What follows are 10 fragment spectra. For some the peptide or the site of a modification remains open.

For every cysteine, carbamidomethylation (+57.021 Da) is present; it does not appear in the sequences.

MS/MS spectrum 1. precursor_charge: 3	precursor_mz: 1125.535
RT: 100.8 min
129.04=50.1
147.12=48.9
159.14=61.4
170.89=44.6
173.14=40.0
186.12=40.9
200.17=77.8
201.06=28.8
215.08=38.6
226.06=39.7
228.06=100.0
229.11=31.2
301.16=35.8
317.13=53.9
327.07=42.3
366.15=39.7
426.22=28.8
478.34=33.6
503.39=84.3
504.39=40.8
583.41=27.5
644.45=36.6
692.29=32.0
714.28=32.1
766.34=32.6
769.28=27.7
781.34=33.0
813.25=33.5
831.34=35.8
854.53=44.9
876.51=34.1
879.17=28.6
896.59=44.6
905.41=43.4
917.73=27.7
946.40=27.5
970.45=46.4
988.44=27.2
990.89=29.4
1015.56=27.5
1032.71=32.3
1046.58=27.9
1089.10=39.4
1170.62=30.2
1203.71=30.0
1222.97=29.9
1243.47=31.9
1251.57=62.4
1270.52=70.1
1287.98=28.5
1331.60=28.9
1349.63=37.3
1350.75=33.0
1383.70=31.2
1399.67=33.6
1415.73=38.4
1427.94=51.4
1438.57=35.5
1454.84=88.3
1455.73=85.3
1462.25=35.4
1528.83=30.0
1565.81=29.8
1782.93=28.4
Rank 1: NLAEILSDREEIAHSMQSTLDDATDDWGIK picked at isotope +1
How sure: 0.85
Close rivals: other (0.15)
Monoisotopic mass: 3372.5780 Da; Backbone bonds with an ion: 9 of 29; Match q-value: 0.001; Protein's organism: Danio rerio
Matched peaks:
129.04=50.1 <y1-H2O>
147.12=48.9 <y1>
159.14=61.4 <imm(W)>
170.89=44.6 <none>
173.14=40.0 <none>
186.12=40.9 <none>
200.17=77.8 <a2>
201.06=28.8 <none>
215.08=38.6 <none>
226.06=39.7 <none>
228.06=100.0 <b2>
229.11=31.2 <none>
301.16=35.8 <none>
317.13=53.9 <y3>
327.07=42.3 <none>
366.15=39.7 <none>
426.22=28.8 <none>
478.34=33.6 <none>
503.39=84.3 <y4>
504.39=40.8 <none>
583.41=27.5 <none>
644.45=36.6 <none>
692.29=32.0 <b12(2+)>
714.28=32.1 <none>
766.34=32.6 <none>
769.28=27.7 <none>
781.34=33.0 <none>
813.25=33.5 <none>
831.34=35.8 <none>
854.53=44.9 <none>
876.51=34.1 <none>
879.17=28.6 <none>
896.59=44.6 <none>
905.41=43.4 <y8>
917.73=27.7 <none>
946.40=27.5 <none>
970.45=46.4 <none>
988.44=27.2 <none>
990.89=29.4 <none>
1015.56=27.5 <none>
1032.71=32.3 <none>
1046.58=27.9 <none>
1089.10=39.4 <none>
1170.62=30.2 <none>
1203.71=30.0 <none>
1222.97=29.9 <none>
1243.47=31.9 <none>
1251.57=62.4 <none>
1270.52=70.1 <b11 or b23(2+)>
1287.98=28.5 <none>
1331.60=28.9 <y12-H2O>
1349.63=37.3 <y12>
1350.75=33.0 <y12 isotope>
1383.70=31.2 <b12>
1399.67=33.6 <none>
1415.73=38.4 <none>
1427.94=51.4 <none>
1438.57=35.5 <none>
1454.84=88.3 <b13>
1455.73=85.3 <b13 isotope>
1462.25=35.4 <none>
1528.83=30.0 <none>
1565.81=29.8 <none>
1782.93=28.4 <y16>

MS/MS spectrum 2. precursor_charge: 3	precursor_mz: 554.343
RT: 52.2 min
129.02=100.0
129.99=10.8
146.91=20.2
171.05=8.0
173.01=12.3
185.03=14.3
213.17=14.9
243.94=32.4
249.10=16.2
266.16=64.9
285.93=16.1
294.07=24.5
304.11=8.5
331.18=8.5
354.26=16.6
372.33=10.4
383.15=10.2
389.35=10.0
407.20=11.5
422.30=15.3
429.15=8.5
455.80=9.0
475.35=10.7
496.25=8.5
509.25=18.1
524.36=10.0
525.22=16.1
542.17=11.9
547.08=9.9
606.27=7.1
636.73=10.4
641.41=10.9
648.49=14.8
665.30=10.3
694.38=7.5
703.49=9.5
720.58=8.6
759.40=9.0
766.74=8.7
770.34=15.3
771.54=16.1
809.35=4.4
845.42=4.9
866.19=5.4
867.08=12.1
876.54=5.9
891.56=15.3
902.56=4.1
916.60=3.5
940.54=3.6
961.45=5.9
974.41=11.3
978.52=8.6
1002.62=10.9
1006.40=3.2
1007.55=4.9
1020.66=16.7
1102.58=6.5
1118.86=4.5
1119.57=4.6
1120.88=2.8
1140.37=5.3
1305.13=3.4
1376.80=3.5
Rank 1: KQTALVELLK[+27.9949]HKPK
How sure: 0.90
Monoisotopic mass: 1660.0036 Da; Backbone bonds with an ion: 10 of 13; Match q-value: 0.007; Protein's organism: Bos taurus
Matched peaks:
129.02=100.0 <b2(2+) or y1-H2O>
129.99=10.8 <none>
146.91=20.2 <y1>
171.05=8.0 <none>
173.01=12.3 <none>
185.03=14.3 <none>
213.17=14.9 <none>
243.94=32.4 <y2>
249.10=16.2 <none>
266.16=64.9 <none>
285.93=16.1 <none>
294.07=24.5 <none>
304.11=8.5 <none>
331.18=8.5 <none>
354.26=16.6 <y3-H2O>
372.33=10.4 <y3>
383.15=10.2 <none>
389.35=10.0 <none>
407.20=11.5 <none>
422.30=15.3 <none>
429.15=8.5 <b4>
455.80=9.0 <none>
475.35=10.7 <none>
496.25=8.5 <none>
509.25=18.1 <y4>
524.36=10.0 <b5-H2O>
525.22=16.1 <b5-NH3>
542.17=11.9 <b5>
547.08=9.9 <none>
606.27=7.1 <none>
636.73=10.4 <none>
641.41=10.9 <b6>
648.49=14.8 <none>
665.30=10.3 <y5>
694.38=7.5 <none>
703.49=9.5 <none>
720.58=8.6 <none>
759.40=9.0 <none>
766.74=8.7 <y13(2+)>
770.34=15.3 <b7>
771.54=16.1 <none>
809.35=4.4 <none>
845.42=4.9 <none>
866.19=5.4 <none>
867.08=12.1 <none>
876.54=5.9 <none>
891.56=15.3 <y7>
902.56=4.1 <none>
916.60=3.5 <none>
940.54=3.6 <none>
961.45=5.9 <none>
974.41=11.3 <none>
978.52=8.6 <b9-H2O>
1002.62=10.9 <none>
1006.40=3.2 <none>
1007.55=4.9 <none>
1020.66=16.7 <y8>
1102.58=6.5 <y9-NH3>
1118.86=4.5 <none>
1119.57=4.6 <y9>
1120.88=2.8 <none>
1140.37=5.3 <none>
1305.13=3.4 <none>
1376.80=3.5 <none>

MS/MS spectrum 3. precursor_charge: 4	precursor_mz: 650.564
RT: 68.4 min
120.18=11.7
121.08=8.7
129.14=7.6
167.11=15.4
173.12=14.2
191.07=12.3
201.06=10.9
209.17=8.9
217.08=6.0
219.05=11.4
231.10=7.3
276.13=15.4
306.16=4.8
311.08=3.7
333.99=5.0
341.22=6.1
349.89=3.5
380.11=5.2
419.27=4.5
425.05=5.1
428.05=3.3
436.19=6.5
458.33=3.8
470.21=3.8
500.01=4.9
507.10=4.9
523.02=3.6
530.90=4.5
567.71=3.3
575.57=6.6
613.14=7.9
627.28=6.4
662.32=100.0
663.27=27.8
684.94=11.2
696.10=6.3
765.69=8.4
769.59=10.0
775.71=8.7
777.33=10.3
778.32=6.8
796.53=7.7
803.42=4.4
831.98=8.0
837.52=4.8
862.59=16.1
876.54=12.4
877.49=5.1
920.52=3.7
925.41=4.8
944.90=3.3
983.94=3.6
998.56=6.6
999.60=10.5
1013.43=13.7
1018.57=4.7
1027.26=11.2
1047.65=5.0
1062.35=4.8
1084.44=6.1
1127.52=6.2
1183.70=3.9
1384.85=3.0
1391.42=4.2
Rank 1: no confident match

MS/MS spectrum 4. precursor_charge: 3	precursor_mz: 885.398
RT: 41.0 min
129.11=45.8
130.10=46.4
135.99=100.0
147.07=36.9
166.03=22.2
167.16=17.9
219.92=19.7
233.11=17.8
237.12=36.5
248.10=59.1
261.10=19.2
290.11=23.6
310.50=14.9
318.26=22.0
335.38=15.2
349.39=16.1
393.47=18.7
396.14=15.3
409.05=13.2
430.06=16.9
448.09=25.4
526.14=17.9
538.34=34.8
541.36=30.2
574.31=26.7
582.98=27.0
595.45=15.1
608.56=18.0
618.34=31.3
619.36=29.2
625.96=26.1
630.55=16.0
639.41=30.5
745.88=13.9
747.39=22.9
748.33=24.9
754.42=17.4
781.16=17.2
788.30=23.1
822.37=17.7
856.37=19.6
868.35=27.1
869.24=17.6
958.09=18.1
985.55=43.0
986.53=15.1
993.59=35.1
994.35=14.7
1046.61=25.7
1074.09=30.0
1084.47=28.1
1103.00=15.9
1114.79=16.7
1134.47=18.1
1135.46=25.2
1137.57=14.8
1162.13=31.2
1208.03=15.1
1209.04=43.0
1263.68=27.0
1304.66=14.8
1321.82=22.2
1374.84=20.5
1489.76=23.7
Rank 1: VHK[+42.0106]ECCHGDLLECADDRADLAK
How sure: 0.70
Close rivals: [+42.0106]-VHKECCHGDLLECADDRADLAK (0.20)
Protein's organism: Bos taurus
Matched peaks under the best match:
129.11=45.8 <y1-H2O>
130.10=46.4 <y1-NH3>
135.99=100.0 <none>
147.07=36.9 <y1>
166.03=22.2 <none>
167.16=17.9 <none>
219.92=19.7 <none>
233.11=17.8 <none>
237.12=36.5 <b2>
248.10=59.1 <none>
261.10=19.2 <none>
290.11=23.6 <none>
310.50=14.9 <none>
318.26=22.0 <none>
335.38=15.2 <none>
349.39=16.1 <none>
393.47=18.7 <none>
396.14=15.3 <none>
409.05=13.2 <none>
430.06=16.9 <none>
448.09=25.4 <none>
526.14=17.9 <b8(2+)>
538.34=34.8 <none>
541.36=30.2 <none>
574.31=26.7 <none>
582.98=27.0 <none>
595.45=15.1 <none>
608.56=18.0 <none>
618.34=31.3 <none>
619.36=29.2 <none>
625.96=26.1 <none>
630.55=16.0 <none>
639.41=30.5 <none>
745.88=13.9 <none>
747.39=22.9 <none>
748.33=24.9 <none>
754.42=17.4 <none>
781.16=17.2 <none>
788.30=23.1 <y7>
822.37=17.7 <none>
856.37=19.6 <b6>
868.35=27.1 <none>
869.24=17.6 <none>
958.09=18.1 <none>
985.55=43.0 <none>
986.53=15.1 <none>
993.59=35.1 <b7>
994.35=14.7 <none>
1046.61=25.7 <none>
1074.09=30.0 <none>
1084.47=28.1 <none>
1103.00=15.9 <none>
1114.79=16.7 <none>
1134.47=18.1 <y10>
1135.46=25.2 <none>
1137.57=14.8 <a9>
1162.13=31.2 <none>
1208.03=15.1 <none>
1209.04=43.0 <none>
1263.68=27.0 <y11>
1304.66=14.8 <none>
1321.82=22.2 <none>
1374.84=20.5 <none>
1489.76=23.7 <y13>

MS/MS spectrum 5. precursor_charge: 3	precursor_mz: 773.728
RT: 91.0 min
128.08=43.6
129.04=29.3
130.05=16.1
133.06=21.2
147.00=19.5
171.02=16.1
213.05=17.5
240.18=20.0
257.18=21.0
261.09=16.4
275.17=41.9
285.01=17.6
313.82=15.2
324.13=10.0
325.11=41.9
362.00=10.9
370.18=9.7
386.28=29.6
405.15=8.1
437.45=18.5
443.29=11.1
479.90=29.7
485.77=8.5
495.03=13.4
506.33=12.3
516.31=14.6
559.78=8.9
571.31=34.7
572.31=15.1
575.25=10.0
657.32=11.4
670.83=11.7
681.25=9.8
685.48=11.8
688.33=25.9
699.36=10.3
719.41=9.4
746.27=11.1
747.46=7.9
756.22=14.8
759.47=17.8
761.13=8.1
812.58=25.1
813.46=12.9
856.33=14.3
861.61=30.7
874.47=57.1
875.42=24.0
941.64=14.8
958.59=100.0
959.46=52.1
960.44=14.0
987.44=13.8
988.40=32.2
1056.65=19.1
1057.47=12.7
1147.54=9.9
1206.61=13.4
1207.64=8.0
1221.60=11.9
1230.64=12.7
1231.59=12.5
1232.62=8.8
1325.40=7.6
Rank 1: unassigned

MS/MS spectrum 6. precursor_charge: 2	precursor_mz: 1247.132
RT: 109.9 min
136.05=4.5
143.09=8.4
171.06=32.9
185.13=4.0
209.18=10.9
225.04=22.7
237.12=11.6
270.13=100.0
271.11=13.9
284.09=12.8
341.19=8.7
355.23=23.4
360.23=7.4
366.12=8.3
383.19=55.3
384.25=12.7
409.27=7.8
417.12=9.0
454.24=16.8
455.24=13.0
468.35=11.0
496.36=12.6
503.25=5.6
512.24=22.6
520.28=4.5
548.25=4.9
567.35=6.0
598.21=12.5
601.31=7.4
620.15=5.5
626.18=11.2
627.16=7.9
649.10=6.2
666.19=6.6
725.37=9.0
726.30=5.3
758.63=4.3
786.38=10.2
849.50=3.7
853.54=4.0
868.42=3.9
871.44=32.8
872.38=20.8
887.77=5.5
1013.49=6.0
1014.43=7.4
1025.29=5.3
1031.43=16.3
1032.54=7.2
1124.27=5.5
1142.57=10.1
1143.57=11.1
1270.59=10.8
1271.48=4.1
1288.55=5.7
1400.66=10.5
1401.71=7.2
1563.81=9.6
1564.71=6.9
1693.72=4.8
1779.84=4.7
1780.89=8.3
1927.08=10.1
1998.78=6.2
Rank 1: GLVLIAFSQYLQQ[+0.9840]CPFDEHVK
How sure: 0.70
Close rivals: GLVLIAFSQYLQ[+0.9840]QCPFDEHVK (0.25)
Protein's organism: Bos taurus
Matched peaks under the best match:
136.05=4.5 <imm(Y)>
143.09=8.4 <a2>
171.06=32.9 <b2>
185.13=4.0 <none>
209.18=10.9 <none>
225.04=22.7 <none>
237.12=11.6 <none>
270.13=100.0 <b3>
271.11=13.9 <none>
284.09=12.8 <none>
341.19=8.7 <none>
355.23=23.4 <a4>
360.23=7.4 <none>
366.12=8.3 <y3-NH3>
383.19=55.3 <y3 or b4>
384.25=12.7 <none>
409.27=7.8 <none>
417.12=9.0 <none>
454.24=16.8 <none>
455.24=13.0 <none>
468.35=11.0 <a5>
496.36=12.6 <b5>
503.25=5.6 <none>
512.24=22.6 <y4>
520.28=4.5 <none>
548.25=4.9 <none>
567.35=6.0 <b6>
598.21=12.5 <none>
601.31=7.4 <none>
620.15=5.5 <none>
626.18=11.2 <none>
627.16=7.9 <none>
649.10=6.2 <none>
666.19=6.6 <none>
725.37=9.0 <none>
726.30=5.3 <none>
758.63=4.3 <none>
786.38=10.2 <none>
849.50=3.7 <none>
853.54=4.0 <none>
868.42=3.9 <none>
871.44=32.8 <y7>
872.38=20.8 <y7 isotope>
887.77=5.5 <none>
1013.49=6.0 <y8-H2O>
1014.43=7.4 <y8-NH3>
1025.29=5.3 <none>
1031.43=16.3 <y8>
1032.54=7.2 <y8 isotope>
1124.27=5.5 <none>
1142.57=10.1 <none>
1143.57=11.1 <none>
1270.59=10.8 <y10-H2O>
1271.48=4.1 <none>
1288.55=5.7 <y10>
1400.66=10.5 <none>
1401.71=7.2 <none>
1563.81=9.6 <none>
1564.71=6.9 <none>
1693.72=4.8 <none>
1779.84=4.7 <y14>
1780.89=8.3 <none>
1927.08=10.1 <none>
1998.78=6.2 <none>

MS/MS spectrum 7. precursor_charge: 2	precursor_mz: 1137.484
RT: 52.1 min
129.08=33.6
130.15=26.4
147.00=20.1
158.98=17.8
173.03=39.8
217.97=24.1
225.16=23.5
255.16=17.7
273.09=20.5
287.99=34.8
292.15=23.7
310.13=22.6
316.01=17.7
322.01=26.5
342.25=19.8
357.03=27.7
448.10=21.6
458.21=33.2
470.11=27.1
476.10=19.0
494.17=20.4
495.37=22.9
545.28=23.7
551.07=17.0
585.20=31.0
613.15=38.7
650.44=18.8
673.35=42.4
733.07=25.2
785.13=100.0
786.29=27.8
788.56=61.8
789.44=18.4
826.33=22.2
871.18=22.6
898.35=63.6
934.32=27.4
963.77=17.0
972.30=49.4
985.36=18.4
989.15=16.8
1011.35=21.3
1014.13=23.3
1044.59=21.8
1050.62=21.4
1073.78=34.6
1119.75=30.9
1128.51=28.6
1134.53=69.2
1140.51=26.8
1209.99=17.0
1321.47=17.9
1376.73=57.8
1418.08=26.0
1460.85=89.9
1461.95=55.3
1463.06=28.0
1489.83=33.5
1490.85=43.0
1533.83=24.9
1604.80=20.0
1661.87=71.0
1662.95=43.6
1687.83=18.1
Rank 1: [+26.0157]-ECCHGDLLECADDRADLAK
How sure: 0.80
Close rivals: other (0.20)
Matched peaks:
129.08=33.6 <y1-H2O>
130.15=26.4 <none>
147.00=20.1 <y1>
158.98=17.8 <none>
173.03=39.8 <none>
217.97=24.1 <y2>
225.16=23.5 <none>
255.16=17.7 <none>
273.09=20.5 <none>
287.99=34.8 <a2>
292.15=23.7 <none>
310.13=22.6 <none>
316.01=17.7 <b2>
322.01=26.5 <none>
342.25=19.8 <none>
357.03=27.7 <none>
448.10=21.6 <a3>
458.21=33.2 <b3-H2O>
470.11=27.1 <none>
476.10=19.0 <b3>
494.17=20.4 <none>
495.37=22.9 <none>
545.28=23.7 <none>
551.07=17.0 <none>
585.20=31.0 <a4>
613.15=38.7 <b4>
650.44=18.8 <none>
673.35=42.4 <y6>
733.07=25.2 <none>
785.13=100.0 <b6>
786.29=27.8 <b6 isotope>
788.56=61.8 <y7>
789.44=18.4 <y7 isotope>
826.33=22.2 <none>
871.18=22.6 <none>
898.35=63.6 <b7>
934.32=27.4 <none>
963.77=17.0 <none>
972.30=49.4 <none>
985.36=18.4 <none>
989.15=16.8 <none>
1011.35=21.3 <b8>
1014.13=23.3 <none>
1044.59=21.8 <none>
1050.62=21.4 <none>
1073.78=34.6 <none>
1119.75=30.9 <none>
1128.51=28.6 <parent-H2O(2+)>
1134.53=69.2 <y10>
1140.51=26.8 <b9>
1209.99=17.0 <none>
1321.47=17.9 <none>
1376.73=57.8 <y12>
1418.08=26.0 <none>
1460.85=89.9 <none>
1461.95=55.3 <none>
1463.06=28.0 <none>
1489.83=33.5 <y13>
1490.85=43.0 <none>
1533.83=24.9 <none>
1604.80=20.0 <y14>
1661.87=71.0 <y15>
1662.95=43.6 <y15 isotope>
1687.83=18.1 <none>

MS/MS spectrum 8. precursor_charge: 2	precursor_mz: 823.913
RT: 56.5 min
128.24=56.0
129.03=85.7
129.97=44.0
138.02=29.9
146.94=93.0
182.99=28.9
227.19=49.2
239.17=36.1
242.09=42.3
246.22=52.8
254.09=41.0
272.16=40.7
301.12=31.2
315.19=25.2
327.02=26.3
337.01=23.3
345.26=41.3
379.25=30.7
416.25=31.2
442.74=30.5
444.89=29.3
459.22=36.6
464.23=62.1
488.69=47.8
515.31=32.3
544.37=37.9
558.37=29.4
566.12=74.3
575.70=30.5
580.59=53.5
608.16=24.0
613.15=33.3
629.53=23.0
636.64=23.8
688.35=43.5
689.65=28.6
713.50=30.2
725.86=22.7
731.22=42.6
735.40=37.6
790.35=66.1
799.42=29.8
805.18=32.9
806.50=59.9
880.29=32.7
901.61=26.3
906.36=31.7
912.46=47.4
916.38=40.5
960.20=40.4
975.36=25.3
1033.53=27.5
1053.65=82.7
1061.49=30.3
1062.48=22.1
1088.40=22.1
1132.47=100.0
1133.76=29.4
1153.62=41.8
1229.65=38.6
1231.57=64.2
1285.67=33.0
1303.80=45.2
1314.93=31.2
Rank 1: [+42.0106]-DNPQTHYYAVAVVK
How sure: 0.80
Close rivals: other (0.20)
Matched peaks:
128.24=56.0 <none>
129.03=85.7 <none>
129.97=44.0 <none>
138.02=29.9 <none>
146.94=93.0 <none>
182.99=28.9 <none>
227.19=49.2 <none>
239.17=36.1 <none>
242.09=42.3 <none>
246.22=52.8 <y2>
254.09=41.0 <b2-H2O>
272.16=40.7 <b2>
301.12=31.2 <none>
315.19=25.2 <none>
327.02=26.3 <none>
337.01=23.3 <none>
345.26=41.3 <y3>
379.25=30.7 <none>
416.25=31.2 <y4>
442.74=30.5 <none>
444.89=29.3 <none>
459.22=36.6 <none>
464.23=62.1 <none>
488.69=47.8 <none>
515.31=32.3 <y5>
544.37=37.9 <none>
558.37=29.4 <none>
566.12=74.3 <none>
575.70=30.5 <none>
580.59=53.5 <none>
608.16=24.0 <none>
613.15=33.3 <none>
629.53=23.0 <none>
636.64=23.8 <none>
688.35=43.5 <y12(2+)>
689.65=28.6 <none>
713.50=30.2 <none>
725.86=22.7 <none>
731.22=42.6 <none>
735.40=37.6 <b6>
790.35=66.1 <none>
799.42=29.8 <none>
805.18=32.9 <none>
806.50=59.9 <none>
880.29=32.7 <none>
901.61=26.3 <none>
906.36=31.7 <none>
912.46=47.4 <y8>
916.38=40.5 <none>
960.20=40.4 <none>
975.36=25.3 <none>
1033.53=27.5 <a8>
1053.65=82.7 <none>
1061.49=30.3 <b8>
1062.48=22.1 <b8 isotope>
1088.40=22.1 <none>
1132.47=100.0 <b9>
1133.76=29.4 <none>
1153.62=41.8 <none>
1229.65=38.6 <none>
1231.57=64.2 <b10>
1285.67=33.0 <none>
1303.80=45.2 <none>
1314.93=31.2 <none>

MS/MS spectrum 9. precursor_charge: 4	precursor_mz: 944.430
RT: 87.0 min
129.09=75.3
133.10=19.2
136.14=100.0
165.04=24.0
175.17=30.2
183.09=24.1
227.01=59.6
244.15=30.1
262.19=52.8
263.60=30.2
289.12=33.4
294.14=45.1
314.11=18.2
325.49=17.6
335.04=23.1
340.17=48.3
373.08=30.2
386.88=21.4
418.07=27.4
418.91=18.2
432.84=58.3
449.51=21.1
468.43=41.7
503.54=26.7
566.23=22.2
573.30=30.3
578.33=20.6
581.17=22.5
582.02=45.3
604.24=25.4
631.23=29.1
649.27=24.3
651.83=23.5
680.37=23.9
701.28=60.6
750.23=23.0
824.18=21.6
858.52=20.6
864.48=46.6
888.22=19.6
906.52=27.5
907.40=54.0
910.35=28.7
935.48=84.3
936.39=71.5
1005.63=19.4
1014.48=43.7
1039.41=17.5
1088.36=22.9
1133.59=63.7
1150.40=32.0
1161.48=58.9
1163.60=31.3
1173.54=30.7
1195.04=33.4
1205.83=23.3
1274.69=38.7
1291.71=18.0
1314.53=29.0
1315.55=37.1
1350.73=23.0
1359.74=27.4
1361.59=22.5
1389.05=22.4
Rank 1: RHPYFYAPELLYYANKYN[+0.9840]GVFQECCQAEDK
How sure: 0.50
Close rivals: RHPYFYAPELLYYAN[+0.9840]KYNGVFQECCQAEDK (0.30); RHPYFYAPELLYYANKYNGVFQ[+0.9840]ECCQAEDK (0.10); other (0.10)
Protein's organism: Bos taurus
Matched peaks under the best match:
129.09=75.3 <a1 or y1-H2O>
133.10=19.2 <none>
136.14=100.0 <imm(Y)>
165.04=24.0 <none>
175.17=30.2 <none>
183.09=24.1 <none>
227.01=59.6 <none>
244.15=30.1 <none>
262.19=52.8 <y2>
263.60=30.2 <none>
289.12=33.4 <none>
294.14=45.1 <b2>
314.11=18.2 <none>
325.49=17.6 <none>
335.04=23.1 <none>
340.17=48.3 <none>
373.08=30.2 <none>
386.88=21.4 <none>
418.07=27.4 <none>
418.91=18.2 <none>
432.84=58.3 <b6(2+)>
449.51=21.1 <none>
468.43=41.7 <b7(2+)>
503.54=26.7 <none>
566.23=22.2 <none>
573.30=30.3 <y5-NH3>
578.33=20.6 <none>
581.17=22.5 <b9(2+)>
582.02=45.3 <none>
604.24=25.4 <none>
631.23=29.1 <none>
649.27=24.3 <none>
651.83=23.5 <none>
680.37=23.9 <none>
701.28=60.6 <b5>
750.23=23.0 <y6>
824.18=21.6 <none>
858.52=20.6 <none>
864.48=46.6 <b6>
888.22=19.6 <none>
906.52=27.5 <none>
907.40=54.0 <none>
910.35=28.7 <y7>
935.48=84.3 <b7>
936.39=71.5 <none>
1005.63=19.4 <none>
1014.48=43.7 <b8-H2O or b16(2+)>
1039.41=17.5 <y8>
1088.36=22.9 <none>
1133.59=63.7 <none>
1150.40=32.0 <none>
1161.48=58.9 <b9 or y28(3+)>
1163.60=31.3 <none>
1173.54=30.7 <none>
1195.04=33.4 <none>
1205.83=23.3 <none>
1274.69=38.7 <b10>
1291.71=18.0 <none>
1314.53=29.0 <y10>
1315.55=37.1 <none>
1350.73=23.0 <none>
1359.74=27.4 <a11 or b22-H2O(2+)>
1361.59=22.5 <none>
1389.05=22.4 <none>

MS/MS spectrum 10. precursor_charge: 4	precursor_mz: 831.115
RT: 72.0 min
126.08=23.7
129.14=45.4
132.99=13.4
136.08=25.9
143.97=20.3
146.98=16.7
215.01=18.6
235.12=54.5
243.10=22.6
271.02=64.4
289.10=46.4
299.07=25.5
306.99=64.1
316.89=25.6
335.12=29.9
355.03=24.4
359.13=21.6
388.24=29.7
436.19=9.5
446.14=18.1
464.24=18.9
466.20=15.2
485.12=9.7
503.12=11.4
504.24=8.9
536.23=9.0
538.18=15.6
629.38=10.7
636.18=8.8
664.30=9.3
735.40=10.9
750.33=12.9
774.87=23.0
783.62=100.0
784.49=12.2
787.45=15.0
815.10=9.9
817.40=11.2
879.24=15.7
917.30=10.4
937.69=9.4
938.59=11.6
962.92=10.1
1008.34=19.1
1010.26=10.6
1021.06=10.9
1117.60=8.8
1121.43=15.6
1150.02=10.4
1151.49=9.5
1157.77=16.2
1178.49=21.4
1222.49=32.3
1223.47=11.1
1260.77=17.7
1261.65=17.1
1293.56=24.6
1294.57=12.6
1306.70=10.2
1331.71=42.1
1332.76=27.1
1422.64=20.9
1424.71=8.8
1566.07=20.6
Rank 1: [+42.0106]-EYEATLEECCAKDDPHACYSTVFDKLK
How sure: 0.40
Close rivals: other (0.60)
Matched peaks:
126.08=23.7 <none>
129.14=45.4 <y1-H2O>
132.99=13.4 <none>
136.08=25.9 <imm(Y)>
143.97=20.3 <a1>
146.98=16.7 <y1>
215.01=18.6 <none>
235.12=54.5 <none>
243.10=22.6 <none>
271.02=64.4 <none>
289.10=46.4 <none>
299.07=25.5 <none>
306.99=64.1 <a2>
316.89=25.6 <none>
335.12=29.9 <b2>
355.03=24.4 <none>
359.13=21.6 <none>
388.24=29.7 <y3>
436.19=9.5 <a3>
446.14=18.1 <b3-H2O>
464.24=18.9 <b3>
466.20=15.2 <none>
485.12=9.7 <none>
503.12=11.4 <y4>
504.24=8.9 <none>
536.23=9.0 <none>
538.18=15.6 <none>
629.38=10.7 <none>
636.18=8.8 <b5>
664.30=9.3 <b10(2+) or b16(3+)>
735.40=10.9 <none>
750.33=12.9 <none>
774.87=23.0 <none>
783.62=100.0 <y13(2+)>
784.49=12.2 <none>
787.45=15.0 <none>
815.10=9.9 <none>
817.40=11.2 <none>
879.24=15.7 <b14(2+)>
917.30=10.4 <none>
937.69=9.4 <y8>
938.59=11.6 <none>
962.92=10.1 <y16(2+)>
1008.34=19.1 <none>
1010.26=10.6 <none>
1021.06=10.9 <none>
1117.60=8.8 <none>
1121.43=15.6 <none>
1150.02=10.4 <none>
1151.49=9.5 <none>
1157.77=16.2 <none>
1178.49=21.4 <none>
1222.49=32.3 <y20(2+)>
1223.47=11.1 <none>
1260.77=17.7 <y10>
1261.65=17.1 <y10 isotope>
1293.56=24.6 <none>
1294.57=12.6 <none>
1306.70=10.2 <none>
1331.71=42.1 <y11>
1332.76=27.1 <y11 isotope>
1422.64=20.9 <none>
1424.71=8.8 <none>
1566.07=20.6 <none>

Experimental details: Species sampled: Danio rerio. Protease: trypsin. Spectra were acquired by HCD fragmentation; the instrument was LTQ Orbitrap. Fragments were measured at unit resolution, so match them within 0.5 m/z.